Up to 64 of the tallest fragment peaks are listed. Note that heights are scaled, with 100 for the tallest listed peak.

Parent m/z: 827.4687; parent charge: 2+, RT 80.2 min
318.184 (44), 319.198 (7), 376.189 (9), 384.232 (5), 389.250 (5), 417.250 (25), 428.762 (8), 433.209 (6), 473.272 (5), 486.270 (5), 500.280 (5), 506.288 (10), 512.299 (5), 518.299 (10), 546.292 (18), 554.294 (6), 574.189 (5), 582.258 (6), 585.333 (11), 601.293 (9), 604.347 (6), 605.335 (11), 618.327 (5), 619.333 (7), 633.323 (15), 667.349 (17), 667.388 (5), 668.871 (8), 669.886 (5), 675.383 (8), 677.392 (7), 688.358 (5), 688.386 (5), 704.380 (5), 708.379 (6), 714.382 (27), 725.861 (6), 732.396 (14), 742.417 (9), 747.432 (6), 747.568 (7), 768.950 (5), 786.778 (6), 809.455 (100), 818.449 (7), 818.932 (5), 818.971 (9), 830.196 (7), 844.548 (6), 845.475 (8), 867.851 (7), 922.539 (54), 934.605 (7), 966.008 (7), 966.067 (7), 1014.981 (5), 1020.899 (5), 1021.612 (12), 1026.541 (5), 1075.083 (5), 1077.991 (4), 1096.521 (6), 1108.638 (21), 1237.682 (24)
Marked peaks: 318.184 = b3 | 319.198 = y3 | 376.189 = int FVQ[Deamidated] | 417.250 = b4 | 518.299 = a5 | 546.292 = b5 | 633.323 = b6 | 714.382 = b7-H2O | 732.396 = b7 | 742.417 = y13^2 | 809.455 = y7 | 845.475 = b8 | 922.539 = y8 | 1021.612 = y9 | 1108.638 = y10 | 1237.682 = y11
Candidates, best first:
- GIFVQ[Deamidated]SVLPFFVATK (confident)
Modified residues: deamidation on Q5 | Elemental formula: C82H124N16O20 | Calculated monoisotopic mass: 1652.9178 Da | Error: +3.1 ppm | Explained intensity: 56% | Bonds covered: 8 of 14 | From protein: Very-long-chain 3-oxoacyl-CoA reductase (HSD17B12, F6RBM0) | Taxon: Bos taurus | Observed mass: 1652.923 Da | Order not shown by the fragments: G1-I2, P9-V12, A13-K15

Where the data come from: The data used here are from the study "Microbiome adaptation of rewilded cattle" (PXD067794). Species sampled: Bos taurus. Recorded for this sample: material: feces; setting: rewilded free-ranging herd, forest and coastal foraging; extract: microbial cell protein, in-gel tryptic digest. For digestion, trypsin was used. Which instrument? timsTOF Pro.